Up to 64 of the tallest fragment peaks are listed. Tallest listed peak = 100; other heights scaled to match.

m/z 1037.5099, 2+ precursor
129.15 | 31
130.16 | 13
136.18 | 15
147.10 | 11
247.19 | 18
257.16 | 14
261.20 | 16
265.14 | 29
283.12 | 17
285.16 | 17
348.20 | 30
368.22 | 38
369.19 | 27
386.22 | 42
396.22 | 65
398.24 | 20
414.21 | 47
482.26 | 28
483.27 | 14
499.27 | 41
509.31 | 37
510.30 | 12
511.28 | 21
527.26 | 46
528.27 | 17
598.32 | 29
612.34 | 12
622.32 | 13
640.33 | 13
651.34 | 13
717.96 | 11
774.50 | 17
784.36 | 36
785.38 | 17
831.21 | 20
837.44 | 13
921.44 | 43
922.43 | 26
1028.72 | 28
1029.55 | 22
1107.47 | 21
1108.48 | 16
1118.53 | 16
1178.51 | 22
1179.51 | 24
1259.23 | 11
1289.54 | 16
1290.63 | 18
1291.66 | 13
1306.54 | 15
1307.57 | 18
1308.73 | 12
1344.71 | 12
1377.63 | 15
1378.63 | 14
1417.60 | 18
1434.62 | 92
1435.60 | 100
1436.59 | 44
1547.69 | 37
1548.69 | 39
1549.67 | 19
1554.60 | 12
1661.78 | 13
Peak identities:
y1-18 129.15
imm(Y) 136.18
y1 147.10
y2 261.20
b4-18 283.12
y3 348.20
a5 386.22
b5-18 396.22
b5 414.21
a6 499.27
b6-18 509.31
b6-18 iso1 510.30
y4 511.28
b6 527.26
b6 iso1 528.27
y5 598.32
a7 612.34
b7-18 622.32
b7 640.33
y12^2 717.96
y13^2 774.50
y6 784.36
y6 iso1 785.38
y14^2 831.21
y7 921.44
y7 iso1 922.43
precursor-18^2 1028.72
y8 1107.47
y8 iso1 1108.48
y9 1178.51
y10-17 1289.54
b13 1290.63
b13 iso1 1291.66
y10 1306.54
y11 1377.63
y11 iso1 1378.63
y12-17 1417.60
y12 1434.62
y12 iso1 1435.60
y13 1547.69
y13 iso1 1548.69
Matches:
1) EGGGLLIGAQAWHWSYSNK | 99%
Calculated monoisotopic mass: 2073.0068 Da | Intensity explained: 72% | Cleavages seen: 14 of 18 | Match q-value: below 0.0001 | From protein: TRPM8 channel-associated factor homolog (LOC108711268, A0A1L8GZZ1) | Protein's organism: Xenopus laevis | Measured neutral mass: 2073.005 Da

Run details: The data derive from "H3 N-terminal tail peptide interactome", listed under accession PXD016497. Organism: Xenopus laevis. Sample conditions: material: egg extract; extract: biotinylated H3.3 N-terminal tail peptide pull-down, streptavidin beads. Digestion of the proteins employed trypsin. Acquisition details: instrument Orbitrap Fusion, fragmentation HCD. MS2 resolution: low (0.5 m/z tolerance).